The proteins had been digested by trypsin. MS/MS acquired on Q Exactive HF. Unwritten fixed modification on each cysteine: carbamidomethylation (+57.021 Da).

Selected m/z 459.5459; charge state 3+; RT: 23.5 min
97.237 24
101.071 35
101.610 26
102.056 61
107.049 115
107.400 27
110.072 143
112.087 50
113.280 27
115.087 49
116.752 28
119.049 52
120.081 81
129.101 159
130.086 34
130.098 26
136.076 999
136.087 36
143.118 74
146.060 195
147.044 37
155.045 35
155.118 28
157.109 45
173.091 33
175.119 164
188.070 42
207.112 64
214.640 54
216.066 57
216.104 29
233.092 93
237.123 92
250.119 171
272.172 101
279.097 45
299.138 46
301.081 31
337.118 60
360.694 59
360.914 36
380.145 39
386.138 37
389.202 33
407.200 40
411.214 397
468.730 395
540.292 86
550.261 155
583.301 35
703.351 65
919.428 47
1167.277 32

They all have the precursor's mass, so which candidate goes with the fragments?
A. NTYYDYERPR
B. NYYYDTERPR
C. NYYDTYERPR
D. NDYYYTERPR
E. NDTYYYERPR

C
b and y ions matched in the spectrum: 4 for A, 5 for B, 7 for C, 4 for D and 4 for E.

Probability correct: 0.99
Assigned peaks: 136.076 = Imm-Y; 411.214 = y6 2+; 468.730 = y7 2+; 250.119 = a2; 175.119 = y1; 550.261 = y8 2+; 272.172 = y2; 540.292 = y4-NH3; 703.351 = y5-NH3; 102.056 = Imm-E; 360.694 = y5 2+; 214.640 = y3 2+; 112.087 = Imm-R-NH3; 919.428 = y7-NH3; 279.097 = YD internal; 157.109 = y1-H2O; 380.145 = YDT internal